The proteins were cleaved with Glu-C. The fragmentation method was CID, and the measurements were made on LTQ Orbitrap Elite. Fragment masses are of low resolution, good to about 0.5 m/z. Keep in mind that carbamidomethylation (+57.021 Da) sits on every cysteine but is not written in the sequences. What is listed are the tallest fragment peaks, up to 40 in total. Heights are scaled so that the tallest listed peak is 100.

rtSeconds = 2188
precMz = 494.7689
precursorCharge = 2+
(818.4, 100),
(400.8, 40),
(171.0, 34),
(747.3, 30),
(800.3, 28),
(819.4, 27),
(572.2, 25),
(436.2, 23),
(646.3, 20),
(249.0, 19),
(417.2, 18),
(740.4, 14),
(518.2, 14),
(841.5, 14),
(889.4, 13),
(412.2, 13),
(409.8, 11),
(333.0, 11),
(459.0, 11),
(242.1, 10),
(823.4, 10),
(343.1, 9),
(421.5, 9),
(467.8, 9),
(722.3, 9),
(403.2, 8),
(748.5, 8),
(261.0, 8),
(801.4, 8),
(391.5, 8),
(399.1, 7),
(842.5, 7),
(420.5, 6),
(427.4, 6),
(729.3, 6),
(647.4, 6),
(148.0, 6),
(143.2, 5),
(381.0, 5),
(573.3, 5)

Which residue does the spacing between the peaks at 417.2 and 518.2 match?
The gap equals 101.0 and corresponds to threonine (T), which has a residue mass of 101.0.

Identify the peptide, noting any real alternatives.
  VAATKTPATE (confidence 0.99)

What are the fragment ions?
148.0,y1
249.0,y2
417.2,y4
518.2,y5
646.3,y6
747.3,y7
818.4,y8
409.8,y8(2+)
889.4,y9
171.0,b2
242.1,b3
343.1,b4
572.2,b6
740.4,b8
841.5,b9
399.1,y4-H2O
729.3,y7-H2O
800.3,y8-H2O
400.8,y8-H2O(2+)
436.2,y9-H2O(2+)
722.3,b8-H2O
823.4,b9-H2O
143.2,a2
573.3,b6 M+1
647.4,y6 M+1
748.5,y7 M+1
819.4,y8 M+1
842.5,b9 M+1

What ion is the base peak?
The identity of the m/z 818.4 peak is y8: the last 8 residues (ATKTPATE), charge 1+.

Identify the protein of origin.
Probable RNA-binding protein sce3 (sce3, O14369), residues 354 to 363.

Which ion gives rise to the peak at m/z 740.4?
The peak at m/z 740.4 is the ion b8, which here means the first 8 residues (VAATKTPA), charge 1+.